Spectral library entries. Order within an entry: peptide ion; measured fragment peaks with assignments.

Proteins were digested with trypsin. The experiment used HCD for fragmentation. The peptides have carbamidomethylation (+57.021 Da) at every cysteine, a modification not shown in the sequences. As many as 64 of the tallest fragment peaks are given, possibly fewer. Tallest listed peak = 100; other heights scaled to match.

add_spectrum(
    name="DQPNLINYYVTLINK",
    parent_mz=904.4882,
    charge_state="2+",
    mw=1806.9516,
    MZ=np.array([201.1243, 204.0976, 212.1040, 226.0816, 228.1343, 244.0933, 244.1255, 259.7910, 261.1560, 325.1857, 374.2418, 520.2428, 588.3765, 687.4442, 816.9999, 824.4235, 850.4952, 1013.5721, 1047.5323, 1127.6086, 1240.6659, 1270.6145, 1564.8628]),
    int=np.array([17, 19, 100, 19, 16, 45, 17, 17, 46, 75, 20, 18, 23, 19, 20, 17, 22, 21, 19, 37, 26, 20, 22]),
    label=["int VT", "", "int PN", "b2-H2O", "int NL", "b2", "y2-NH3", "", "y2", "int PNL", "y3", "", "y5", "y6", "", "", "y7", "y8", "", "y9", "", "", "y13"]
)
Confidence in the match: firm, 99%

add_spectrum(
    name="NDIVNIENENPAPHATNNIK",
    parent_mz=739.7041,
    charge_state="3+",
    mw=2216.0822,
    MZ=np.array([184.0723, 185.1654, 200.1403, 201.1241, 202.0822, 212.1031, 213.1606, 214.1188, 226.0824, 228.1348, 230.0776, 235.1180, 244.0935, 260.1982, 284.1246, 288.1354, 298.1406, 315.1656, 325.1501, 326.1340, 327.2023, 343.1619, 343.2141, 355.1258, 357.1760, 358.1345, 373.1347, 442.2312, 447.7439, 469.1687, 531.7913, 583.2400, 589.3232, 593.3071, 600.2623, 635.2911, 660.3679, 682.3127, 710.3554, 748.3729, 765.8758, 766.3715, 774.8713, 775.3683, 797.4283, 803.3752, 831.4141, 877.4432, 888.4326, 889.4247, 894.4819, 916.4738, 917.4724, 937.9700, 965.5206, 1062.5717, 1159.5775, 1176.6193, 1305.6429, 1403.6343, 1419.7026, 1531.7003, 1548.7506, 1549.7050]),
    int=np.array([12, 11, 20, 6, 22, 5, 7, 19, 7, 13, 100, 5, 17, 7, 5, 5, 7, 11, 5, 6, 9, 93, 4, 5, 10, 6, 5, 10, 9, 5, 9, 5, 15, 5, 5, 4, 20, 5, 16, 5, 9, 10, 11, 16, 7, 6, 9, 5, 13, 5, 68, 5, 6, 8, 9, 58, 4, 15, 5, 5, 6, 5, 6, 7]),
    label=["", "int IV-CO", "int NI-CO", "", "a2", "int NP", "int IV", "int VN", "int EN-H2O", "int NI", "b2", "int PH", "int EN", "y2", "", "", "", "a3", "b3-H2O", "b3-NH3", "int IVN", "b3", "", "int ENE-H2O", "int NIE", "int NEN", "int ENE", "b4", "y8++", "", "y10++", "", "y5", "", "", "int PHATNN", "y6", "", "y13++", "", "y14-H2O++", "y14-NH3++", "y14++", "y14++ isotope", "y7", "", "y15++", "y8-NH3", "y16++", "", "y8", "", "", "y17++", "y9", "y10", "y11-NH3", "y11", "y12", "b13-NH3", "y13", "y14-NH3", "y14", ""]
)
Confidence in the match: firm, 99%

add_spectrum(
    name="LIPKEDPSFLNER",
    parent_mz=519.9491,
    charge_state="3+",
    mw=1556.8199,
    MZ=np.array([166.5744, 175.1002, 175.1197, 177.1124, 187.1447, 191.0813, 199.1808, 201.1240, 206.0826, 215.1399, 226.1557, 227.1752, 229.4841, 233.0924, 234.1237, 240.1351, 243.1339, 251.0694, 251.1032, 251.1328, 258.1461, 276.1570, 279.0979, 293.1144, 304.1613, 354.1650, 356.2202, 372.1778, 389.2398, 408.1413, 418.2045, 470.2285, 485.2571, 502.3278, 503.3183, 531.2930, 613.3626, 631.3682, 657.3583, 666.3458, 666.8366, 678.3577, 742.4058, 760.4110, 801.3729, 862.4399, 888.3868, 977.4789, 1106.5142]),
    int=np.array([2, 2, 7, 5, 2, 2, 16, 4, 2, 3, 5, 4, 2, 5, 2, 3, 2, 4, 100, 3, 8, 13, 11, 2, 2, 2, 2, 7, 10, 3, 4, 6, 3, 11, 4, 4, 4, 19, 2, 6, 3, 4, 9, 42, 3, 18, 5, 4, 6]),
    label=["", "", "y1", "", "", "", "a2", "", "", "", "", "b2", "", "", "", "", "", "", "", "", "", "", "", "", "y2", "", "", "", "", "", "y3", "", "", "", "", "y4", "", "", "", "y11++", "", "y5", "", "", "", "y7", "", "y8", "y9"]
)
Confidence in the match: firm, 99%

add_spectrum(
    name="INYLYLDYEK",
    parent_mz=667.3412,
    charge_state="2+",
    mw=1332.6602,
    MZ=np.array([141.1025, 144.0809, 147.1132, 155.1177, 170.0605, 171.0920, 175.1194, 182.0601, 183.1131, 187.1083, 200.1395, 201.1232, 211.1078, 215.1393, 228.1347, 249.1599, 250.1180, 251.1024, 258.1447, 276.1568, 277.1555, 278.1142, 290.1457, 293.1151, 346.1766, 365.1089, 374.1731, 391.1980, 392.1844, 401.1801, 408.1419, 418.2055, 439.2185, 450.1985, 459.2608, 478.1938, 505.2679, 515.2690, 521.2317, 527.2487, 531.2895, 554.2465, 567.7854, 641.2615, 658.8333, 684.2881, 694.3532, 695.3552, 807.4329, 808.4360, 830.3928, 894.4254, 923.4692, 943.4778, 1036.5176, 1037.5164, 1106.5416, 1133.5568, 1134.5632, 1172.5525, 1188.5758, 1189.5665, 1203.5660, 1220.5822]),
    int=np.array([8, 71, 24, 4, 6, 31, 21, 16, 26, 4, 23, 4, 25, 5, 100, 26, 14, 8, 8, 13, 23, 10, 11, 5, 25, 10, 6, 39, 25, 4, 5, 32, 33, 14, 18, 19, 6, 4, 6, 4, 54, 36, 7, 5, 5, 5, 31, 34, 7, 9, 84, 4, 6, 41, 5, 9, 46, 9, 34, 8, 7, 34, 5, 26]),
    label=["", "", "y1", "", "", "", "", "", "", "", "a2", "", "b2-NH3", "", "b2", "int YL-CO", "int NY-CO", "", "y2-H2O", "y2", "int YL", "int NY", "", "int YE", "", "", "b3-NH3", "b3", "int YLD", "", "int DYE", "", "y3", "", "", "", "int LYLD", "", "", "", "", "y4", "", "", "", "", "", "", "", "", "y6", "", "", "y7", "", "", "y8", "", "", "", "", "", "y9-NH3", "y9"]
)
Confidence in the match: firm, 99%